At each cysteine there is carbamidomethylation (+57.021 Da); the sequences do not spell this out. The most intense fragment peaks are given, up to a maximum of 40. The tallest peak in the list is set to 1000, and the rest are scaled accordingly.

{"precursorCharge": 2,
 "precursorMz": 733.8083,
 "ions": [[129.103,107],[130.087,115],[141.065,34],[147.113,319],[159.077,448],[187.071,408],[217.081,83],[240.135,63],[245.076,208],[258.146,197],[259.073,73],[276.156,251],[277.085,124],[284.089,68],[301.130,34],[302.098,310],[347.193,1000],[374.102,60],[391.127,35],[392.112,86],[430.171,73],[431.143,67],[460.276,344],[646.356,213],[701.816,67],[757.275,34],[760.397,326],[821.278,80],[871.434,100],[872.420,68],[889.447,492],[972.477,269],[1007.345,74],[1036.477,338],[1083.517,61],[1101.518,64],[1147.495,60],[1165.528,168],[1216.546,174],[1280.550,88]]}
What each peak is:
147.113  y1 +K
276.156  y2 +E
347.193  y3 +A
460.276  y4 +I
646.356  y5 +W
760.397  y6 +N
889.447  y7 +E
1036.477  y8 +M[+15.9949]
1165.528  y9 +E
1280.550  y10 +D
187.071  b2 +DA
302.098  b3 +D
431.143  b4 +E
1007.345  b8
129.103  y1-18
130.087  y1-17
258.146  y2-18
871.434  y7-18
872.420  y7-17
972.477  y8-64
1101.518  y9-64
1216.546  y10-64
284.089  b3-18
159.077  a2
217.081  int(DE-28)
245.076  int(DE)
259.073  int(EM[+15.9949]-18)
277.085  int(EM[+15.9949])
301.130  int(NW)
374.102  int(DEM[+15.9949]-18)
391.127  int(M[+15.9949]EN)
392.112  int(DEM[+15.9949])
430.171  int(ENW)
Matches: {"DADEM[+15.9949]ENWIAEK": "confident, 99%"}
Modifications: oxidation on M5
Chemical formula: C61H91N15O25S
Theoretical neutral mass: 1465.6031 Da
Precursor mass error: -0.7 ppm
Backbone bonds with an ion: 10 of 11
Neutral mass: 1465.602 Da
Order taken from the database: D1-A2

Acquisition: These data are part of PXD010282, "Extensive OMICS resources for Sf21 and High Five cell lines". The study covers Spodoptera frugiperda and Trichoplusia ni. Sample details: strain: High Five; material: cells; extract: tryptic peptides, high pH reversed-phase prefractionated; method: MaxQuant Andromeda peak list, HCD FTMS. Digestion protease: trypsin. Where isotope peaks gave a fragment's charge, it was converted to its singly charged m/z.